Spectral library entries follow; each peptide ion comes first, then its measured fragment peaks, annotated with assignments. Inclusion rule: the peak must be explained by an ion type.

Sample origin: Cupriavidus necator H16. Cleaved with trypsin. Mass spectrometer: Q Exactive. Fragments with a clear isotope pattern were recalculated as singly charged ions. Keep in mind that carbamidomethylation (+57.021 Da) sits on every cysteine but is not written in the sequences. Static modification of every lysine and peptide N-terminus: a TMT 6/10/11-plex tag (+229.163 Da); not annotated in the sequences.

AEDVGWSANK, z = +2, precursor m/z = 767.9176
102.056   1 [immonium E], 159.092   1 [immonium W], 230.172   39 [whole tag], 273.214   5 [a_1], 301.209   7 [b_1]
376.278   10 [y_1], 402.257   3 [a_2], 430.252   7 [b_2], 473.295   3 [y_2-NH3], 490.321   7 [y_2]
545.279   32 [b_3], 561.358   5 [y_3], 616.352   1 [a_4], 644.347   7 [b_4], 648.390   8 [y_4]
701.369   10 [b_5], 758.912   4 [precursor-H2O++], 834.471   3 [y_5], 859.450   8 [a_6], 887.449   5 [b_6]
891.491   10 [y_6], 956.471   1 [b_7-H2O], 974.479   4 [b_7], 990.559   9 [y_7], 1017.522   1 [a_8]
1027.503   1 [b_8-H2O], 1045.517   2 [b_8], 1105.587   3 [y_8], 1234.630   3 [y_9], 1534.831   100 [precursor]
Confidence: 0.99